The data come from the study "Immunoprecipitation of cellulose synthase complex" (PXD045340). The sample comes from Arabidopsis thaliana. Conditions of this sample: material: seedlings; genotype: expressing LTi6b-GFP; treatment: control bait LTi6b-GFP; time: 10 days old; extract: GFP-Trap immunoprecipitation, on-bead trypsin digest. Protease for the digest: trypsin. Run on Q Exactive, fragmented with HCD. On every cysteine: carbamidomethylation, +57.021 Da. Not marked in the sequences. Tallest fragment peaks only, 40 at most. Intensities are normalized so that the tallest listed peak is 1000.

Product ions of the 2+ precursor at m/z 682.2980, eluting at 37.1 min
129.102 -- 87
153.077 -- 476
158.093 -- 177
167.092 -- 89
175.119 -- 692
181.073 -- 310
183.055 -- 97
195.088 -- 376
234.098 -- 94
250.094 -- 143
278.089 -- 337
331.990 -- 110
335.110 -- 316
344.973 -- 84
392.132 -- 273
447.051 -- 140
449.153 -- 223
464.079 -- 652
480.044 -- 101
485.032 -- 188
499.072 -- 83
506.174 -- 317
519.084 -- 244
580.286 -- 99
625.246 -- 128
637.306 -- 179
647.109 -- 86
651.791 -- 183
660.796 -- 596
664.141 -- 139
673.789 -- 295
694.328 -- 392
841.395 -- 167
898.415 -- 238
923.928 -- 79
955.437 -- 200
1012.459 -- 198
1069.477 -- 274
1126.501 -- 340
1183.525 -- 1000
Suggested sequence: [Carbamyl]-HGGGGGGFGGGGFGSR
ID confidence: probable, 90%
Mods: carbamylation on the N-terminus
Chemical formula: C56H78N22O19
Theoretical neutral mass: 1362.5814 Da
Share of listed intensity explained: 49%
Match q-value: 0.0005
Source protein: Keratin, type II cytoskeletal 2 epidermal (KRT2, P35908)
Protein positions: 46-61
Ion assignments: a1 at 153.077, y1-NH3 at 158.093, y1 at 175.119, b1 at 181.073, y6 at 580.286, y7 at 637.306, precursor-NH3 2+ at 673.789, y8 at 694.328, y9 at 841.395, y10 at 898.415, y11 at 955.437, y12 at 1012.459, y13 at 1069.477, y14 at 1126.501, y15 at 1183.525